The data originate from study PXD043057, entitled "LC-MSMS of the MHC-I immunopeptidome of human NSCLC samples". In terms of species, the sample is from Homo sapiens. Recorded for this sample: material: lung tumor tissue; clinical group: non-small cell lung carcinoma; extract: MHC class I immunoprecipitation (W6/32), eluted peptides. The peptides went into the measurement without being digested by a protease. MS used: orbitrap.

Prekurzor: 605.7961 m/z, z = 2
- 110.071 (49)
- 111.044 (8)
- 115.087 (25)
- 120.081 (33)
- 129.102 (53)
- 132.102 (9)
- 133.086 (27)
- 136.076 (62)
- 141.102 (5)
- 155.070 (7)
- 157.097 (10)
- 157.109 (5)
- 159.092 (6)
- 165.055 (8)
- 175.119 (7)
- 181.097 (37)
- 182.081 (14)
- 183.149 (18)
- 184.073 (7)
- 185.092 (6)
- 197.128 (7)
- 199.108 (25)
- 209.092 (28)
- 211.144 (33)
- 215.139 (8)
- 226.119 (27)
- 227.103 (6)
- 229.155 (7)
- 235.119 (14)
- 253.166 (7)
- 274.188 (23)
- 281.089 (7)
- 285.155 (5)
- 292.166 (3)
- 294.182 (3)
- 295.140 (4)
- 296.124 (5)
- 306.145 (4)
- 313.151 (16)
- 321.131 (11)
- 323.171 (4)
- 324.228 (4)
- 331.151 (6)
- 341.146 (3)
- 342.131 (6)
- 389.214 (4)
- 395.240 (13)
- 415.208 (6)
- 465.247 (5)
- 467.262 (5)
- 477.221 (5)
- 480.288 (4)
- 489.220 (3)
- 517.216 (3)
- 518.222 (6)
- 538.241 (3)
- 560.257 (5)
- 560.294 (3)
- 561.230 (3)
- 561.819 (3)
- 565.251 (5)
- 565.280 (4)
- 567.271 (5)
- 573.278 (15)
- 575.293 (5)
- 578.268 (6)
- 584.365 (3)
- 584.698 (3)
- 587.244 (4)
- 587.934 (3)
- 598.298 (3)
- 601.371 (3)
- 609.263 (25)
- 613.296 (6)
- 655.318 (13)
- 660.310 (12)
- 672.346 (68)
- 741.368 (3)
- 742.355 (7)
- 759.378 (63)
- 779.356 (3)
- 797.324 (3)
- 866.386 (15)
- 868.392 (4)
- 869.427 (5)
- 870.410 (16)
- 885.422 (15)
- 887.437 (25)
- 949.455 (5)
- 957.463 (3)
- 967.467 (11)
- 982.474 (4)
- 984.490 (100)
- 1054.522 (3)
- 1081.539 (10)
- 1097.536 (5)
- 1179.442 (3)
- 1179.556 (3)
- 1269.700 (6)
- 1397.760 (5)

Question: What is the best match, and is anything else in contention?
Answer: EPPQSPWDRV - 99%

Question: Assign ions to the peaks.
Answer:
159.092  imm. W
199.108  a2
209.092  b2-H2O
227.103  b2
274.188  y2
295.140  int(PQS-H2O)
306.145  b3-H2O
313.151  int(PQS)
323.171  int(PPQ)
389.214  y3
575.293  y4
655.318  y5-NH3
672.346  y5
741.368  y6-H2O
742.355  y6-NH3
759.378  y6
869.427  y7-H2O
870.410  y7-NH3
887.437  y7
967.467  y8-NH3
984.490  y8
1081.539  y9

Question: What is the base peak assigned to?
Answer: It is y8 at m/z 984.490: the last 8 residues (PQSPWDRV), charge 1+.

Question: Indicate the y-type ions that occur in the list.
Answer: y2, y3, y4, y5, y6, y7, y8 and y9.

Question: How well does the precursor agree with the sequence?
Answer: The calculated m/z is 605.7962, so the error is -0.2 ppm.